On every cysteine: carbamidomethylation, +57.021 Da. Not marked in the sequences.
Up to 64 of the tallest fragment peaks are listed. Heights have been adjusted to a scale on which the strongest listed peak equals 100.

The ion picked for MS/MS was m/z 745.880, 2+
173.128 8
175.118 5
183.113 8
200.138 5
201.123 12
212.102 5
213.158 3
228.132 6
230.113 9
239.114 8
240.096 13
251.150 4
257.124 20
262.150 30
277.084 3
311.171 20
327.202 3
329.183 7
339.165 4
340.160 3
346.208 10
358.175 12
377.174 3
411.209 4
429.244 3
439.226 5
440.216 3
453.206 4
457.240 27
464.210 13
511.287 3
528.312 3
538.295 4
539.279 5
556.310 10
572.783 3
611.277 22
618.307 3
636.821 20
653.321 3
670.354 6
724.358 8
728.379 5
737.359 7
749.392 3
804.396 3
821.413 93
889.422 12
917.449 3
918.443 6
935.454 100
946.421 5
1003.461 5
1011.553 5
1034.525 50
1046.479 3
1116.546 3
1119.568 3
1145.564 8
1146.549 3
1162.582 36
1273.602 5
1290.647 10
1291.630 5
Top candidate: VTQQVNPIFSDSR, 0.99
Formula: C64H103N19O22 | Share of listed intensity explained: 82% | Cleavages seen: 11 of 12 | Protein: GMP reductase (Gmpr2, G3HDD3) | Residues: 336-348
Interpreted peaks:
- y8, 935.454
- y7, 821.413
- y9, 1034.525
- y10, 1162.582
- y2, 262.150
- b4, 457.240
- y5, 611.277
- y11-H2O++, 636.821
- b3-H2O, 311.171
- int. QQ, 257.124
- y4, 464.210
- b2, 201.123
- y11, 1290.647
- b5, 556.310
- int. TQ, 230.113
- b2-H2O, 183.113
- a2, 173.128
- y6, 724.358
- y10-NH3, 1145.564
- b3, 329.183
- precursor-NH3++, 737.359
- b6, 670.354
- int. QV, 228.132
- y11-NH3, 1273.602
- b5-NH3, 539.279
- int. NP, 212.102
- y1, 175.118
- b4-H2O, 439.226
- int. QV-CO, 200.138
- b5-H2O, 538.295
- y7++, 411.209
- y8-H2O, 917.449
- y3, 377.174
- b4-NH3, 440.216
- b7-H2O, 749.392
- a5, 528.312
- a4, 429.244
- y10-H2O++, 572.783
- b6-NH3, 653.321
- y7-NH3, 804.396

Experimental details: The sample was sourced from Cricetulus griseus. Sample conditions: strain: CHO-K1 (monoclonal antibody producing); material: cells; medium: SFM-II; treatment: temperature shift to 31 °C. The digesting enzyme was trypsin. Fragment spectra were generated by HCD and measured on Orbitrap Eclipse.